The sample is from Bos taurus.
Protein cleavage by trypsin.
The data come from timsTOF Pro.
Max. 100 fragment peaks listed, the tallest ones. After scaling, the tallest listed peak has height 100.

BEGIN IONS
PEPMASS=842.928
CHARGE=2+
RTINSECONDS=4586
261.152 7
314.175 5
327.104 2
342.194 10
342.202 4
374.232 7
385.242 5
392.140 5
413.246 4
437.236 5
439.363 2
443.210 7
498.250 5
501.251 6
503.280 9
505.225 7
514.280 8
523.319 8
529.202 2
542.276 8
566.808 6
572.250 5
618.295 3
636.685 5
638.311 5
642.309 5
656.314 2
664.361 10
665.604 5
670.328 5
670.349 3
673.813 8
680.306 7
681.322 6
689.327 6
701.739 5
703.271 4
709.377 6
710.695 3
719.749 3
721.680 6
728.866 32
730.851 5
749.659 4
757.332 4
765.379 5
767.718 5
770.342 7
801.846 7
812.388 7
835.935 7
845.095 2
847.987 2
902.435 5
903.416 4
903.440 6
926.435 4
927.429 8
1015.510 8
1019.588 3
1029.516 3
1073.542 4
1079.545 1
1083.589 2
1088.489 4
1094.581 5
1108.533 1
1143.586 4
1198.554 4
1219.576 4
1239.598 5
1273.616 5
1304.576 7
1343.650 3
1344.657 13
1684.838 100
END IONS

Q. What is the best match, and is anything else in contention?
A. DILAEAGLHFDELNK
Confidence: near certain, 99%

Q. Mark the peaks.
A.
261.152 y2
503.280 y4
765.379 y6
902.435 y7
1015.510 y8
1143.586 y10
1343.650 y12
728.866 y13++
342.202 b3
413.246 b4
542.276 b5
670.349 b7
656.314 b12++
443.210 y7-NH3++
385.242 a4